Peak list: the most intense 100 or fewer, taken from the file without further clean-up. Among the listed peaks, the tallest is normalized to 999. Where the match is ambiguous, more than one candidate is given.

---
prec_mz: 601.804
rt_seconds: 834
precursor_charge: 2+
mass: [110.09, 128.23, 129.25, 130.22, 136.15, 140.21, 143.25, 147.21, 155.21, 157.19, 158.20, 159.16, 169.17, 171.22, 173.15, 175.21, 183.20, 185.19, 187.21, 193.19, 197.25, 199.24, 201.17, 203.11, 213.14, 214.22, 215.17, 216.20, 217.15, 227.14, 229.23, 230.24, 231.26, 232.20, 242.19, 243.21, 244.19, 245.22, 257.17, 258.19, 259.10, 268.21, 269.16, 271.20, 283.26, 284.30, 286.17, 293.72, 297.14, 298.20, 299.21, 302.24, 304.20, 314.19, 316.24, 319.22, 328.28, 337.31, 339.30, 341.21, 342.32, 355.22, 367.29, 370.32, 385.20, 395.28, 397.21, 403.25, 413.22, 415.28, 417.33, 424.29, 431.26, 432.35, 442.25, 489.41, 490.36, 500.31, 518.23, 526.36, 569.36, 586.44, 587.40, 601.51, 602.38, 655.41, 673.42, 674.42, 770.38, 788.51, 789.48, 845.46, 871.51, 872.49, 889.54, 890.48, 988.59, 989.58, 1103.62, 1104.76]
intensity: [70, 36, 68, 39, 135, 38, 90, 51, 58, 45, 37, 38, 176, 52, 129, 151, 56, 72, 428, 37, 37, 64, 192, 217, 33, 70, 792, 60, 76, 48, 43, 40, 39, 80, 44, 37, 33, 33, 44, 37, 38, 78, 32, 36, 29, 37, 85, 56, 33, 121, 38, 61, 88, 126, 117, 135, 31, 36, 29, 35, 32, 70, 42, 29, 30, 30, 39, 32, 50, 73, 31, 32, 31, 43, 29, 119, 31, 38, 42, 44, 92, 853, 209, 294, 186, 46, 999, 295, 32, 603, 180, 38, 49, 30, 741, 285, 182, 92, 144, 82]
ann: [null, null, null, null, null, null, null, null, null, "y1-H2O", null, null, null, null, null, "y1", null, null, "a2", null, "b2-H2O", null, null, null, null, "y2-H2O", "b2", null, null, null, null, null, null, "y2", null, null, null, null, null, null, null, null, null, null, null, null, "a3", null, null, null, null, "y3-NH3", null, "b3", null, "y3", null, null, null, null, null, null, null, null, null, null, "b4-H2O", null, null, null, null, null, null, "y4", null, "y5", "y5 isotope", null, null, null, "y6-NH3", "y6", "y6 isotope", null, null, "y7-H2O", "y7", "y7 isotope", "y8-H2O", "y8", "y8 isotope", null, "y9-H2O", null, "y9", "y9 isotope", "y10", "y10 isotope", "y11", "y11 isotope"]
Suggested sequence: VDVTDSPGLSGR
Conf.: 0.99
Other contenders: none
Modified residues: none
Molecular formula: C49H83N15O20
Share of listed intensity explained: 63%
Bonds covered: 11 of 11
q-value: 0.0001
Organism: Apis mellifera
Precursor neutral mass: 1201.593 Da
Order not fixed by the main ion series: none

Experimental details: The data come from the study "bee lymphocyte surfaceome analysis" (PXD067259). This one is from Apis mellifera. Sample conditions: material: hemocytes; extract: cell-surface tryptic shaving peptides. Digestion protease: trypsin. Instrument: Orbitrap Exploris 240, HCD. Fragment masses are of low resolution, good to about 0.5 m/z.